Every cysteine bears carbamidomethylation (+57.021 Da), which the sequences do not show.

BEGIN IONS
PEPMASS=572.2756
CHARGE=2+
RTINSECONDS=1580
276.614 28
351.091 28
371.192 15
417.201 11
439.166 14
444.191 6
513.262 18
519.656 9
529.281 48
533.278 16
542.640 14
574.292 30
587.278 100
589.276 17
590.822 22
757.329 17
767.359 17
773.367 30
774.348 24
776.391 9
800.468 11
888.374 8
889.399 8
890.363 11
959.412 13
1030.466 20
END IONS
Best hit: IAADWPDAER - 0.99
Mods: none
Monoisotopic mass: 1142.5356 Da
Precursor mass error: +0.9 ppm
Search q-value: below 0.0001
Protein's organism: Brucella abortus
Observed mass: 1142.537 Da
Order not shown by the fragments: P6-R10
Marked peaks:
| m/z | ion |
|---|---|
| 371.19 | b4 |
| 587.28 | y5 |
| 773.37 | y6 |
| 888.37 | y7 |
| 959.41 | y8 |
| 1030.47 | y9 |

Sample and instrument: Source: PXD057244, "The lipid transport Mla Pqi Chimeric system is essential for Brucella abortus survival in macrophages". The sample was taken from Brucella abortus. Experimental condition: material: cell lysate; extract: Strep-tag affinity pull-down of MpcA (MagStrep XT beads). The protease used was trypsin. The mass spectrometer used for acquisition was timsTOF Pro.